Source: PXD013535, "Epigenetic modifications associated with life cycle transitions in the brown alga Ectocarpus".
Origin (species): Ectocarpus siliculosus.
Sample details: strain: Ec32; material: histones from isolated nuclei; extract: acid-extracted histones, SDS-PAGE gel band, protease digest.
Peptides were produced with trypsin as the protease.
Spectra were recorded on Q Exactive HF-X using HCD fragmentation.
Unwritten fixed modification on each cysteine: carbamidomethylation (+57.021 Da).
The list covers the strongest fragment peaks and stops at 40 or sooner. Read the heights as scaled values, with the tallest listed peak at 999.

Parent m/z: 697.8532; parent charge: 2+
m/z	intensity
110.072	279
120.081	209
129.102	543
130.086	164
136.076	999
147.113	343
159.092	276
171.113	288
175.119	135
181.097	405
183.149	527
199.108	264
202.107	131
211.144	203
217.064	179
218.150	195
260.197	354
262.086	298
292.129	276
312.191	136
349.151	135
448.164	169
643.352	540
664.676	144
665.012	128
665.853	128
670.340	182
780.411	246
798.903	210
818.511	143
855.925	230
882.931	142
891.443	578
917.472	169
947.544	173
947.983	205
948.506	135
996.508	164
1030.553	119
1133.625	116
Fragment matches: {"147.113": "y1", "260.197": "y2", "818.511": "y7", "947.544": "y8", "1133.625": "y9", "262.086": "b2", "448.164": "b3", "129.102": "y1-H2O", "130.086": "y1-NH3", "665.853": "precursor-CH4SO 2+", "159.092": "Imm-W"}
Candidate: M(ox)NWETTLKDLK
Conf.: 99%
Elemental formula: C61H99N15O20S
Monoisotopic mass: 1393.6912 Da
Explained intensity: 26%
Bonds covered: 5 of 10
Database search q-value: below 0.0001
Source protein: ferredoxin--NADP(+) reductase (Esi_0112_0005, D8LCX8)
Position in protein: 365-375
Protein's organism: Ectocarpus siliculosus
Measured neutral mass: 1393.692 Da